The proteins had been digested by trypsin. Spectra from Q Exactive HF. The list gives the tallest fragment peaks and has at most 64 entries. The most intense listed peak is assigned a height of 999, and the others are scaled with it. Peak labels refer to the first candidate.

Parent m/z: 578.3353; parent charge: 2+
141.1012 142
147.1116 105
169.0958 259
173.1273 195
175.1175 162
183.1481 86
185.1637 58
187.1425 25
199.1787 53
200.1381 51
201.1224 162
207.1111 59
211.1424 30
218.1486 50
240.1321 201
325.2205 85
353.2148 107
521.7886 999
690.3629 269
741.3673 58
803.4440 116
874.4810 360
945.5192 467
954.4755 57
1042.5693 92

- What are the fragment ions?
  141.1012: internal-PA-CO | 147.1116: y1 | 169.0958: internal-PA | 183.1481: a2 | 200.1381: y2-H2O | 201.1224: y2-NH3 | 211.1424: b2 | 218.1486: y2 | 240.1321: internal-PAA | 325.2205: a4 | 353.2148: b4 | 521.7886: y10²⁺ | 690.3629: y6 | 803.4440: y7 | 874.4810: y8 | 945.5192: y9 | 1042.5693: y10

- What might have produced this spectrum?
  LPAAITEQ[Deamidated]LAK
Certainty: 0.95

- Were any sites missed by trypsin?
  Zero missed sites.

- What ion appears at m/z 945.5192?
  m/z 945.5192: y9, the last 9 residues (AAITEQLAK), charge 1+.

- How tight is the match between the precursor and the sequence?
  That is an error of +1.2 ppm, since the calculated m/z is 578.3346.